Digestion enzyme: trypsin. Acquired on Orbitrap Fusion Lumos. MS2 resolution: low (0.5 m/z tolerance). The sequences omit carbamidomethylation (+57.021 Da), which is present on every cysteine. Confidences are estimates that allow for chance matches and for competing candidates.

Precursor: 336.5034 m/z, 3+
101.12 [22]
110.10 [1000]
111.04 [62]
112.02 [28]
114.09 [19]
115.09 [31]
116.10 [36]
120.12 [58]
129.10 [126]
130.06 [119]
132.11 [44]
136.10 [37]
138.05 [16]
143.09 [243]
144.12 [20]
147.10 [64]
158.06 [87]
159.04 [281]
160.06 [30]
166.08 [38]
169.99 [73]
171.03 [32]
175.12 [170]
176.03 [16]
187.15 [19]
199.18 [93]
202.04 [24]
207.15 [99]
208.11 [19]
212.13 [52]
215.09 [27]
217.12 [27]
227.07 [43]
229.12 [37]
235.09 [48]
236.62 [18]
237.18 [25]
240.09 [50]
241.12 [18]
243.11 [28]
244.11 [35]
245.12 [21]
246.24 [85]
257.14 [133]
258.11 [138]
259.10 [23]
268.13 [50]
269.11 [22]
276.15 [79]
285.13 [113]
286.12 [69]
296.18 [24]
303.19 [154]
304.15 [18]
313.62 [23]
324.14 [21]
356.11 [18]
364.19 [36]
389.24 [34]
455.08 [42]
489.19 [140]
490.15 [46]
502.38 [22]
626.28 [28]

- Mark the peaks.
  {"175.12": "y1", "246.24": "y2", "303.19": "y3", "489.19": "y4", "626.28": "y5", "313.62": "y5^2+", "285.13": "b2", "143.09": "b2^2+", "158.06": "y1-NH3", "364.19": "b3-H2O", "257.14": "a2", "110.10": "immonium H", "120.12": "immonium F", "159.04": "immonium W", "490.15": "y4 isotope"}

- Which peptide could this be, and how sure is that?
  #1 HFPHWGAR (confidence 0.99)